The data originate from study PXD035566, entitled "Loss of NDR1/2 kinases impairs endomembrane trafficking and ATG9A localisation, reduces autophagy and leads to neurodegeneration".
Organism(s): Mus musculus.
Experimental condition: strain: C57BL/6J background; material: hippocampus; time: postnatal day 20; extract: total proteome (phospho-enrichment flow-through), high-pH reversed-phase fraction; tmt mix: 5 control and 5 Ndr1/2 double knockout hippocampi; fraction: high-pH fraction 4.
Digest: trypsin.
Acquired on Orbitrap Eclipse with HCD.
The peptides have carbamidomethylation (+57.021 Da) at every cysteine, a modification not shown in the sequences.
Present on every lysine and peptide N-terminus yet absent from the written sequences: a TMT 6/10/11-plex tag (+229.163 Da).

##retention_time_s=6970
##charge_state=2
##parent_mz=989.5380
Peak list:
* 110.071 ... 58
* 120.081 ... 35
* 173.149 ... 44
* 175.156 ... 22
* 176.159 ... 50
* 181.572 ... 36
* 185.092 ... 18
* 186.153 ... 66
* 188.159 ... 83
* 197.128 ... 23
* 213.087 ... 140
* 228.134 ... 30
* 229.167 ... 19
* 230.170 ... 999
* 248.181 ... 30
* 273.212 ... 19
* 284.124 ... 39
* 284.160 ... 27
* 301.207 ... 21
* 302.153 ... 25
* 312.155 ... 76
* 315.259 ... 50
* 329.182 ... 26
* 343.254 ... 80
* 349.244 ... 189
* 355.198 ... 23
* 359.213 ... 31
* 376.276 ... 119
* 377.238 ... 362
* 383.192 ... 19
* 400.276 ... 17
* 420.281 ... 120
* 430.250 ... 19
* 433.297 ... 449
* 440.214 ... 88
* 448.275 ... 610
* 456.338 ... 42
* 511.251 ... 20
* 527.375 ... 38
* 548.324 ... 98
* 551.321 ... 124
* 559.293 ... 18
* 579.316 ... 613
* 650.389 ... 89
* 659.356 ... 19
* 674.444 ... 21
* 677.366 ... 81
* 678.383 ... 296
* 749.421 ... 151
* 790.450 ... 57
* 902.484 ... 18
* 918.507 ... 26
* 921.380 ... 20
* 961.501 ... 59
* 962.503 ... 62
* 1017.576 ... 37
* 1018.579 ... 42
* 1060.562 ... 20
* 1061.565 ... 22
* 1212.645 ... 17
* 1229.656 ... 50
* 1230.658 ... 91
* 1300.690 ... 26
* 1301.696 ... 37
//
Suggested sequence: FAMVAPDVQIEDGK
Probability: 99%
Elemental formula: C83[13C]8H146N18[15N]2O26S
Share of listed intensity explained: 84%
Bonds covered: 12 of 13
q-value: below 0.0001
Protein: SUMO-activating enzyme subunit 2 (Uba2, Q9Z1F9)
Taxon: Mus musculus
Order taken from the database: P6-D7
Marked peaks: [(376.276, "y1"), (433.297, "y2"), (548.324, "y3"), (677.366, "y4"), (790.450, "y5"), (918.507, "y6"), (1017.576, "y7"), (1229.656, "y9"), (1300.690, "y10"), (377.238, "b1"), (448.275, "b2"), (579.316, "b3"), (678.383, "b4"), (749.421, "b5"), (961.501, "b7"), (1060.562, "b8"), (659.356, "y4-18"), (349.244, "a1"), (420.281, "a2"), (551.321, "a3"), (650.389, "a4"), (185.092, "PD-28 internal"), (213.087, "PD internal"), (228.134, "VQ internal"), (284.124, "APD internal"), (302.153, "AMV internal"), (312.155, "PDV internal"), (383.192, "VAPD internal"), (440.214, "PDVQ internal"), (120.081, "immonium F"), (230.170, "intact tag"), (962.503, "b7 M+1"), (1018.579, "y7 M+1"), (1061.565, "b8 M+1"), (1301.696, "y10 M+1")]